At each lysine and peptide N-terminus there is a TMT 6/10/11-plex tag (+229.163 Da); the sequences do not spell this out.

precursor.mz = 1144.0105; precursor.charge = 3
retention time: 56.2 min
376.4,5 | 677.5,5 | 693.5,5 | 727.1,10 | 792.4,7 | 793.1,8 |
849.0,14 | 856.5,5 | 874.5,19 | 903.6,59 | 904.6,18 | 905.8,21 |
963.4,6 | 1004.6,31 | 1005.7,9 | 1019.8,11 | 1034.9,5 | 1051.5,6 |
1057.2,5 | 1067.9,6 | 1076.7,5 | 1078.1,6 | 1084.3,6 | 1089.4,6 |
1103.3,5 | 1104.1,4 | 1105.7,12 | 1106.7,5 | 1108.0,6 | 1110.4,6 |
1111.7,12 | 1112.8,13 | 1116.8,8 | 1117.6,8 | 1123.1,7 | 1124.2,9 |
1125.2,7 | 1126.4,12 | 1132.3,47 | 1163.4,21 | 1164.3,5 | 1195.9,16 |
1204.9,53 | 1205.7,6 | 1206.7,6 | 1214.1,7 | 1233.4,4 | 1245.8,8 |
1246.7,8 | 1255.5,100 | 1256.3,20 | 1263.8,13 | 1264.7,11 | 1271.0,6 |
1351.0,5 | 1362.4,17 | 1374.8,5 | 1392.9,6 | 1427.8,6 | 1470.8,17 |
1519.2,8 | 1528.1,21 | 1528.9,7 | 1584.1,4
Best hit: M(ox)VVLSVPAEVTVILLDIEGTTTPIAFVK
Probability correct: 0.90
Modifications: oxidation on M1; Matched intensity: 60%; Bonds covered: 13 of 27; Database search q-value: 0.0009; Protein: Enolase-phosphatase E1 (ENOPH1, Q9UHY7); Position in protein: 1-28; Taxon: Homo sapiens; Neutral mass: 3429.010 Da
Annotated peaks: 693.5 [y4], 903.6 [y6], 1004.6 [y7], 1105.7 [y8], 1206.7 [y9], 1263.8 [y10], 1392.9 [y11], 874.5 [b6], 1470.8 [b12], 1584.1 [b13], 849.0 [b14^2+], 905.8 [b15^2+], 1019.8 [b17^2+], 1084.3 [b18^2+], 1112.8 [b19^2+], 1163.4 [b20^2+], 1528.1 [b27^2+], 1245.8 [y10-H2O], 1374.8 [y11-H2O], 856.5 [b6-H2O], 1204.9 [b21-H2O^2+], 1255.5 [b22-H2O^2+], 904.6 [y6 iso1], 1005.7 [y7 iso1], 1106.7 [y8 iso1], 1264.7 [y10 iso1]

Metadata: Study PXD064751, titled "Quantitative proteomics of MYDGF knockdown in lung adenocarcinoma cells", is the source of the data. This sample is of Homo sapiens origin. Digestion of the proteins employed trypsin. The instrument in this experiment was Orbitrap Fusion Lumos; ions were fragmented by CID. Fragment masses are of low resolution, good to about 0.5 m/z.